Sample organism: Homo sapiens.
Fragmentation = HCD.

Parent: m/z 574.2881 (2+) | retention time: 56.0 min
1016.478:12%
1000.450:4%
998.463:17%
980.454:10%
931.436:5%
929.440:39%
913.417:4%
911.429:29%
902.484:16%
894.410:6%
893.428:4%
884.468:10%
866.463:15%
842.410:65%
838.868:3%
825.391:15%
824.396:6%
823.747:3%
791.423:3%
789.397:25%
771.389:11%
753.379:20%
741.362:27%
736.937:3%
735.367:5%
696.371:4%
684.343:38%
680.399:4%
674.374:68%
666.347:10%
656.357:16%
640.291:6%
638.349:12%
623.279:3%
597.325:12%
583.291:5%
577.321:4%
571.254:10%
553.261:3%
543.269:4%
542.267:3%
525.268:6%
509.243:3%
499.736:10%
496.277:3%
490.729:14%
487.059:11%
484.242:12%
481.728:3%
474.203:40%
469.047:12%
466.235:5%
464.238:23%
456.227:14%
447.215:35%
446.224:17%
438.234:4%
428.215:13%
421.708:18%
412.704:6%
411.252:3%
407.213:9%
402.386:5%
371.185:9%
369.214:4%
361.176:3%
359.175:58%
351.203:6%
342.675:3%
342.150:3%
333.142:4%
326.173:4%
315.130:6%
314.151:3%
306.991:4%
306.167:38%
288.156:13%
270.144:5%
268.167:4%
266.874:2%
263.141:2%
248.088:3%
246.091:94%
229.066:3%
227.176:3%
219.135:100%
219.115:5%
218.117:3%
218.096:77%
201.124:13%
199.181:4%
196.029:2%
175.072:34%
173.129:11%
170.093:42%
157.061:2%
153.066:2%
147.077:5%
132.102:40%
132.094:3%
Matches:
1) NMIDPLGTSSL: 99%
Modifications: none; Formula: C48H82N12O18S; Theoretical neutral mass: 1146.5591 Da; Precursor mass error: +2.2 ppm; Share of listed intensity explained: 69%; Organism: Homo sapiens; Order not shown by the fragments: N1-M2
Assigned peaks: y1 = 132.102 | int. SS-CO = 147.077 | int. SS-H2O = 157.061 | int. SS = 175.072 | y2-H2O = 201.124 | a2 = 218.096 | y2 = 219.135 | b2-NH3 = 229.066 | b2 = 246.091 | int. PLG = 268.167 | y3-H2O = 288.156 | y3 = 306.167 | int. IDP = 326.173 | int. GTSS = 333.142 | b3-NH3 = 342.150 | b3 = 359.175 | int. PLGT = 369.214 | y4 = 407.213 | y5-H2O = 446.224 | y5 = 464.238 | b4 = 474.203 | b5 = 571.254 | y6 = 577.321 | y7-H2O = 656.357 | y7 = 674.374 | b6 = 684.343 | b7 = 741.362 | y8-H2O = 771.389 | y8 = 789.397 | b8-H2O = 824.396 | b8-NH3 = 825.391 | b8 = 842.410 | y9-H2O = 884.468 | y9 = 902.484 | b9-H2O = 911.429 | b9 = 929.440 | b10-H2O = 998.463 | b10 = 1016.478